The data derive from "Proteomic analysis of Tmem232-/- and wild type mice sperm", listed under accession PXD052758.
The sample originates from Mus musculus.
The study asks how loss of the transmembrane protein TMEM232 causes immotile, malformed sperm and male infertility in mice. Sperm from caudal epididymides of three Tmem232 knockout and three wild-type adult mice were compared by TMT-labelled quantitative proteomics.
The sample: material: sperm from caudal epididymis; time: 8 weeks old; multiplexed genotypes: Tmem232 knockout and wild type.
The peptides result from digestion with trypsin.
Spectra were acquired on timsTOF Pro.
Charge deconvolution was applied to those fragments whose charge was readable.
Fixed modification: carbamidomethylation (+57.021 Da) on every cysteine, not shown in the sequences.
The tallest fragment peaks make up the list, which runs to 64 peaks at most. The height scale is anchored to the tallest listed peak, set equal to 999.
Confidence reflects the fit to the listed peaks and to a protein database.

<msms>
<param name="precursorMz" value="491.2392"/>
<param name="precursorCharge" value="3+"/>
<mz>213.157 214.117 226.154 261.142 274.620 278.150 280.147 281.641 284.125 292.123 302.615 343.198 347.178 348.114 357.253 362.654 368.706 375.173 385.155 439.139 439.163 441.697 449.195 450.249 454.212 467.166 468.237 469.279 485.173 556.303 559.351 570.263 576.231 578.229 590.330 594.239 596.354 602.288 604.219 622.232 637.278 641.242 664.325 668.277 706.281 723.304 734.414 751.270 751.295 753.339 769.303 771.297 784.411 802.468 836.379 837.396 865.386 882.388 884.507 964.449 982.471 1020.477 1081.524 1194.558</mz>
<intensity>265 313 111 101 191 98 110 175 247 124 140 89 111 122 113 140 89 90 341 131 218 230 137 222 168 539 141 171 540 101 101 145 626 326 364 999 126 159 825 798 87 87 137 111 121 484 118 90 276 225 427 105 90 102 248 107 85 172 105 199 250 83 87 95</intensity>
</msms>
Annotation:
m/z 278.150: y2
m/z 302.615: b4-H2O++
m/z 348.114: b2
m/z 375.173: y3-NH3
m/z 385.155: b5++
m/z 441.697: b6++
m/z 467.166: b3-H2O
m/z 485.173: b3
m/z 590.330: y5
m/z 594.239: a4
m/z 604.219: b4-H2O
m/z 622.232: b4
m/z 751.295: b5-H2O
m/z 769.303: b5
m/z 882.388: b6
m/z 1194.558: b9
Candidate sequences:
1. EW(+31.99)HHFLVVNMK	probable
Modified residues: dioxidation on W2
Monoisotopic mass: 1470.7078 Da
Bond coverage: 6 of 10
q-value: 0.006
Measured neutral mass: 1470.696 Da
Order taken from the database: E1-W2, V7-N9, M10-K11